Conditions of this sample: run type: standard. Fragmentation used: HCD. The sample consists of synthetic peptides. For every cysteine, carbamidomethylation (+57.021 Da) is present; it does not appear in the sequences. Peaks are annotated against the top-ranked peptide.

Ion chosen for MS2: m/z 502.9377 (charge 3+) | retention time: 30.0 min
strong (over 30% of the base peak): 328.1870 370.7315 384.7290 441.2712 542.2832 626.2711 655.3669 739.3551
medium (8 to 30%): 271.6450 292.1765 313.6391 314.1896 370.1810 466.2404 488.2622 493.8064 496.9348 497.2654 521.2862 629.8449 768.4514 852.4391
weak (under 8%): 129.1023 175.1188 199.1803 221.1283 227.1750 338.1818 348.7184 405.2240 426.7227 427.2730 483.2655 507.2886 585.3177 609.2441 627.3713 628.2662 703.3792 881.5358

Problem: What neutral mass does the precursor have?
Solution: 1505.791 Da, which is the difference m/z − 1.00728 multiplied by 3.

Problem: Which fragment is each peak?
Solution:
y5: 739.3551
y4: 626.2711
b6^2: 384.7290
b5^2: 328.1870
b4: 542.2832
b5: 655.3669
b7^2: 441.2712
y6: 852.4391
b6: 768.4514
y3: 466.2404
y9^2: 629.8449
prec-NH3^3: 497.2654
y5^2: 370.1810
y4^2: 313.6391
prec-H2O^3: 496.9348
b8^2: 521.2862
b4^2: 271.6450
y10^2: 703.3792
y2: 338.1818
a2: 221.1283
internal-LL-CO: 199.1803
b7: 881.5358
y7^2: 483.2655
y6^2: 426.7227
internal-LL: 227.1750
b9^2: 585.3177
y1: 175.1188
b3: 405.2240
a5: 627.3713
y4-NH3: 609.2441

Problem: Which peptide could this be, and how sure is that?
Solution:
#1 TFRHLLLCQYR | 0.99

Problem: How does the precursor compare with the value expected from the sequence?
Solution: The theoretical m/z is 502.9381, which gives an error of -0.8 ppm.

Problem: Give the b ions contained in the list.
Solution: b3, b4, b5, b6, b7, b8 and b9.